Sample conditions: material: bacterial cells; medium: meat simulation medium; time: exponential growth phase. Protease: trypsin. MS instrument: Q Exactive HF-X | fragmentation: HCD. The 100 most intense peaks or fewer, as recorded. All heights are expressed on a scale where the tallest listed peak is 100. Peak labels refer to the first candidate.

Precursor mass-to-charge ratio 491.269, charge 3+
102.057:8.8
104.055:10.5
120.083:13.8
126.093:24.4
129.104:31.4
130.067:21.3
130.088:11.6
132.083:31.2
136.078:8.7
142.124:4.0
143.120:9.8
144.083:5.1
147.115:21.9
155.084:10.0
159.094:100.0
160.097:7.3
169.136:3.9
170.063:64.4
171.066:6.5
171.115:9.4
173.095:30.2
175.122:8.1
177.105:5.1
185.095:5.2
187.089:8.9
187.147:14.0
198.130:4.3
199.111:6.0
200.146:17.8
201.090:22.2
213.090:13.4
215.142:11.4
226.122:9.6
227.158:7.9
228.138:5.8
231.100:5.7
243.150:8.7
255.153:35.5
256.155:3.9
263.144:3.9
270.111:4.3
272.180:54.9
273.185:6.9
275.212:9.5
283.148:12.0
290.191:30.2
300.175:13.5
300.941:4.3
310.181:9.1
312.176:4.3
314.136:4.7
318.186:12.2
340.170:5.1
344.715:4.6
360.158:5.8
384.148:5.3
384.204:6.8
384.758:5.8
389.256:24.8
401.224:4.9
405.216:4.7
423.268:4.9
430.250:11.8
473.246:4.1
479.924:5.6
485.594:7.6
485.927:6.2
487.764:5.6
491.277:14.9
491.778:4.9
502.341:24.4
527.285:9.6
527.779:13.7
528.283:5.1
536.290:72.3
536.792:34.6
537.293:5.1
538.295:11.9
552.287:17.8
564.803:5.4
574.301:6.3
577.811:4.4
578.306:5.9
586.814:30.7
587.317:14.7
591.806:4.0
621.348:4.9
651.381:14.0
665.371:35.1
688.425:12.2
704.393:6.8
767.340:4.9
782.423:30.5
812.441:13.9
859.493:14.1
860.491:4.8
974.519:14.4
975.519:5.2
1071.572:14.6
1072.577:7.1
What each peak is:
- 147.115: y(1)
- 275.212: y(2)
- 389.256: y(3)
- 502.341: y(4)
- 688.425: y(5)
- 344.715: y(5)++
- 859.493: y(7)
- 430.250: y(7)++
- 974.519: y(8)
- 487.764: y(8)++
- 1071.572: y(9)
- 536.290: y(9)++
- 586.814: y(10)++
- 300.175: b(2)
- 401.224: b(3)
- 129.104: y(1)-H2O
- 130.088: y(1)-NH3
- 527.285: y(9)-H2O++
- 527.779: y(9)-NH3++
- 577.811: y(10)-H2O++
- 578.306: y(10)-NH3++
- 767.340: b(7)-NH3
- 272.180: a(2)
- 485.594: precursor-NH3+++
- 270.111: int. PDG
- 159.094: immonium W
- 160.097: immonium W iso1
- 273.185: a(2) iso1
- 485.927: precursor-NH3+++ iso1
- 528.283: y(9)-NH3++ iso1
- 536.792: y(9)++ iso1
- 537.293: y(9)++ iso2
- 587.317: y(10)++ iso1
- 860.491: y(7) iso1
- 975.519: y(8) iso1
- 1072.577: y(9) iso1
Sequence: WLTPDGNWINKK (confident, 99%)
Modified residues: none | Molecular formula: C69H102N18O18 | Intensity explained: 45% | Backbone bonds with an ion: 9 of 11 | Residues whose order the peaks leave open: W1-L2, G6-N7